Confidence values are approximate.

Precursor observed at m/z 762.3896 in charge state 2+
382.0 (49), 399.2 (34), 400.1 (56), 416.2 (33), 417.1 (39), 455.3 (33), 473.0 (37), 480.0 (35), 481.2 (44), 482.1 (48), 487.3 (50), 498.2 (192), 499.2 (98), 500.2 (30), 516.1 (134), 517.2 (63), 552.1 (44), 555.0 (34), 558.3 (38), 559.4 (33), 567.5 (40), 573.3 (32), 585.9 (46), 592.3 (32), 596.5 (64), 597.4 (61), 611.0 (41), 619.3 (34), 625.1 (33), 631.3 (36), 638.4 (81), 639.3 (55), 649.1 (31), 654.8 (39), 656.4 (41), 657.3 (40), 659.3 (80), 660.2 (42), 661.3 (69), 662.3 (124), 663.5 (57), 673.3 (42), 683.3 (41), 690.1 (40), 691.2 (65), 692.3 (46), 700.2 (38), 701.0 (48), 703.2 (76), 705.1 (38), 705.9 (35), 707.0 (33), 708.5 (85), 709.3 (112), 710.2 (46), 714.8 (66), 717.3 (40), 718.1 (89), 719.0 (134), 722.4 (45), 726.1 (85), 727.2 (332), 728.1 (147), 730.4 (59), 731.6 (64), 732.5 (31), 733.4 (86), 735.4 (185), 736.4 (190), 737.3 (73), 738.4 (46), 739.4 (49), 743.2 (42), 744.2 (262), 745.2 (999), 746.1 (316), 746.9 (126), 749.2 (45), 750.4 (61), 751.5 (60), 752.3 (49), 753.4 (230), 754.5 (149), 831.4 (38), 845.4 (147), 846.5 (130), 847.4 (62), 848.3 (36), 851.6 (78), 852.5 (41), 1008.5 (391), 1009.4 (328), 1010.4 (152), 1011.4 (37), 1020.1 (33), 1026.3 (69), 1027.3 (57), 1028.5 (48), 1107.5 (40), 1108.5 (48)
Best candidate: SNNTVYN[Deamidated]ATAAGIVK
Reliability: 95%
Not ruled out: none in contention
Modifications: deamidation on N7; Calculated mass: 1522.7627 Da; Error: +1.3 ppm; Matched intensity: 22%; Bond coverage: 9 of 14; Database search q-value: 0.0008
Labelled peaks: 400.1 [b4-NH3], 416.2 [y4], 417.1 [b4], 487.3 [y5], 498.2 [b5-H2O], 516.1 [b5], 558.3 [y6], 659.3 [y7], 660.2 [y7 iso1], 661.3 [b6-H2O], 662.3 [b6-NH3], 719.0 [y14 2+], 730.4 [y8], 753.4 [p-H2O 2+], 845.4 [y9], 1008.5 [y10], 1107.5 [y11], 1108.5 [b11]

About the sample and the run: The digestion used trypsin. Fragmentation technique: CID. Fragment masses are of low resolution, good to about 0.5 m/z.